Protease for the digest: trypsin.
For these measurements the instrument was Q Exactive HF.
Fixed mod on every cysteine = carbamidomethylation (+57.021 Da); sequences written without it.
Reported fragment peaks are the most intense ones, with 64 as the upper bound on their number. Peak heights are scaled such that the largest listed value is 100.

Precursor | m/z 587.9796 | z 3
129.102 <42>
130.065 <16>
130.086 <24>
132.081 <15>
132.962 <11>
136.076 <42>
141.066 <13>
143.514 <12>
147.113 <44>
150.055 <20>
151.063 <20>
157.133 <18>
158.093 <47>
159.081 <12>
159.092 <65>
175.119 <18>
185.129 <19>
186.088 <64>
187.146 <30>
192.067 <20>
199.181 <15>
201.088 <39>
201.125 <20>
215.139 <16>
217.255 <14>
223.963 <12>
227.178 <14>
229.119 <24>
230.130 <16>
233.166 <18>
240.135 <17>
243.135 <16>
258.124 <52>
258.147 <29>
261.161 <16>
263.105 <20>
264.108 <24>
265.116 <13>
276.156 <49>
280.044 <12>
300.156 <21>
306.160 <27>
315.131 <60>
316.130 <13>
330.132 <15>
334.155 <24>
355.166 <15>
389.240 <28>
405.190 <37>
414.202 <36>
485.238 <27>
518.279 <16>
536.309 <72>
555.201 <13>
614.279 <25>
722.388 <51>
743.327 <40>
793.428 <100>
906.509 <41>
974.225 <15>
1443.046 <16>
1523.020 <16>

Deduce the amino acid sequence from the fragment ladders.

The precursor has m/z 587.9796 and charge 3+, which gives a neutral mass of 1760.917 Da.

y series (read from the C-terminus; start 19.018, water plus a proton):
y1 147.113: +128.095 = K
y2 276.156: +129.043 = E
y3 389.240: +113.084 = L/I
y4 536.309: +147.069 = F
y5 722.388: +186.079 = W
y6 793.428: +71.040 = A
y7 906.509: +113.081 = L/I
How far from the last y ion to MH+? 855.42 = an unread stretch

Starting from a proton (1.007), the b series reads from the N-terminus:
b2 186.088: +185.081 = maybe A + N, or G + Q; order not shown
b3 315.131: +129.043 = E
b4 414.202: +99.071 = V
b5 485.238: +71.036 = A
b6 614.279: +129.041 = E
b7 743.327: +129.048 = E

Given the precursor mass, the b ion at 743.327 and the y ion at 906.509 break bonds that are 113.10 apart: L/I

Result: {185.081}EVAEELLAWFLEK, incomplete where a mass is shown. Read L as L or I.

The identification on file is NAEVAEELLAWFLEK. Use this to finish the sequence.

185.081 Da is NA, whose residues add up to 185.080.
Calculated mass 1760.899 Da; observed 1760.917 Da.

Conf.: 99%
Annotated peaks:
mz,ion
129.102,y1-H2O
130.086,y1-NH3
147.113,y1
157.133,int LA-CO
158.093,a2
159.092,Imm-W
185.129,int LA
186.088,b2
199.181,int LL-CO
201.088,int AE
201.125,int EV-CO
215.139,int EL-CO
227.178,int LL
229.119,int EV
230.130,int AW-CO
233.166,int FL-CO
243.135,int EL
258.124,int AW
258.147,y2-H2O
261.161,int FL
276.156,y2
300.156,int AEV
306.160,int WF-CO
315.131,b3
330.132,int AEE
334.155,int WF
389.240,y3
405.190,int AWF
414.202,b4
485.238,b5
518.279,int LAWF
536.309,y4
614.279,b6
722.388,y5
743.327,b7
793.428,y6
906.509,y7